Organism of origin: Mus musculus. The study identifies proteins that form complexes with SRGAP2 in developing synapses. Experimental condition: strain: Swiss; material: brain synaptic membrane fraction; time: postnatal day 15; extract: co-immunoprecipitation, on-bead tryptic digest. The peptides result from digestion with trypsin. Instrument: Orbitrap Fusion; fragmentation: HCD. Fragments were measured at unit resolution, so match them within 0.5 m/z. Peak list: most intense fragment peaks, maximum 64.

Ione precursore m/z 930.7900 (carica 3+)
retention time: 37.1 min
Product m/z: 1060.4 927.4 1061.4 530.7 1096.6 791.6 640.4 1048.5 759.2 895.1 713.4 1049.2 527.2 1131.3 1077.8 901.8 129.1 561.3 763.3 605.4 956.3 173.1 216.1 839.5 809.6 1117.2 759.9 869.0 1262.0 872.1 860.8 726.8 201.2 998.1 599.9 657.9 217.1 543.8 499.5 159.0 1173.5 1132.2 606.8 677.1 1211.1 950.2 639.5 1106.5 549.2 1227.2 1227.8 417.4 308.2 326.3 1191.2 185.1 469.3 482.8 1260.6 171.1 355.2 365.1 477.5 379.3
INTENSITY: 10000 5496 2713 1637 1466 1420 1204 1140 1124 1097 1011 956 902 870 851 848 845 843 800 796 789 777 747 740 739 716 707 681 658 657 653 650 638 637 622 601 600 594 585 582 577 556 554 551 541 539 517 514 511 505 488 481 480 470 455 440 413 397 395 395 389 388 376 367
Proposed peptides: {"SQTPNRQGTGSLSESSIPSISDTSTPR": "90%"}
Error: +1.9 ppm
Intensity explained: 39%
Bond coverage: 7 of 26
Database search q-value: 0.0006
Measured neutral mass: 2789.348 Da
Peak annotations: 561.3 is y5, 763.3 is y7, 1060.4 is y10, 530.7 is y10^2, 1173.5 is y11, 1260.6 is y12, 216.1 is b2, 657.9 is b13^2, 809.6 is b16^2, 355.2 is y3-H2O, 1096.6 is b11-H2O, 713.4 is b14-H2O^2, 1049.2 is b21-H2O^2, 901.8 is y26^3 or y18-H2O^2, 1061.4 is y10+i